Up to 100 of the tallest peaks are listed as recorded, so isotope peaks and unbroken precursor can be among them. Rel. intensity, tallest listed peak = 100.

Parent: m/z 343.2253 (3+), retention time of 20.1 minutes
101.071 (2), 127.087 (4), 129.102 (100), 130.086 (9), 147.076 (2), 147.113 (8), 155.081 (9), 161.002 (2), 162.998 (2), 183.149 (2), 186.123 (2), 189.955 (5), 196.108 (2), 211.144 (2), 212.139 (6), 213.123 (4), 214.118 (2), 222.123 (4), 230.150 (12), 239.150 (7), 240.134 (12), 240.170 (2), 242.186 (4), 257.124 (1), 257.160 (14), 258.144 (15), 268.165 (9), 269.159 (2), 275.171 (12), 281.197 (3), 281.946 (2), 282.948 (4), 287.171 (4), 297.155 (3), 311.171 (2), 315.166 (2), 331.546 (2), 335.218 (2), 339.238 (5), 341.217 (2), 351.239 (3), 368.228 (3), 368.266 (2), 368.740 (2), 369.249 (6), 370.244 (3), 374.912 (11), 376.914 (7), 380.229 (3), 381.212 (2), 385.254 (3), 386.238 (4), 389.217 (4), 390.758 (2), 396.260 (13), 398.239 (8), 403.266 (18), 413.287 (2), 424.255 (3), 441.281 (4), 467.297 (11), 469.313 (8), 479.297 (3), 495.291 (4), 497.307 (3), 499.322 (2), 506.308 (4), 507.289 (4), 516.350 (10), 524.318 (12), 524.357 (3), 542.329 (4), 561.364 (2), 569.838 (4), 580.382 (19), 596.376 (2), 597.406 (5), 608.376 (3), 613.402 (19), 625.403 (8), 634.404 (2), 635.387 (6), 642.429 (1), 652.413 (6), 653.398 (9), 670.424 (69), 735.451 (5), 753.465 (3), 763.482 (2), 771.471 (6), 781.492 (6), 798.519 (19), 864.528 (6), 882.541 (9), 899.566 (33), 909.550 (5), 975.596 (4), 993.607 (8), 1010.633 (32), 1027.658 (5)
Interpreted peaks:
147.113  y1
275.171  y2
403.266  y3
516.350  y4
613.402  y5
670.424  y6
798.519  y7
899.566  y8
230.150  b2
625.403  b6
441.281  b8++
129.102  y1-H2O
130.086  y1-NH3
257.160  y2-H2O
258.144  y2-NH3
385.254  y3-H2O
386.238  y3-NH3
499.322  y4-NH3
596.376  y5-NH3
653.398  y6-NH3
781.492  y7-NH3
882.541  y8-NH3
212.139  b2-H2O
213.123  b2-NH3
341.217  b3-NH3
398.239  b4-NH3
495.291  b5-NH3
608.376  b6-NH3
368.740  b7-NH3++
864.528  b8-NH3
597.406  a6
1027.658  precursor
268.165  int GPL
269.159  int TKG-H2O
287.171  int TKG
339.238  int PLK
370.244  int LKQ
396.260  int KGPL
467.297  int PLKQ
101.071  imm. Q
Leading candidate: KTKGPLKQK
Confidence: confident, 99%
Modifications: none
Elemental formula: C46H86N14O12
Theoretical neutral mass: 1026.6550 Da
Protein match: Securin (PTTG1, O95997)
Observed mass: 1026.654 Da
Order taken from the database: none

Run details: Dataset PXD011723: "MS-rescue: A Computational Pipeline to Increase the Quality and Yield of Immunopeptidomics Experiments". Species: Homo sapiens. Keep in mind that nobody digested this sample with a protease before measuring it. What were the spectra measured on? Orbitrap Fusion Lumos.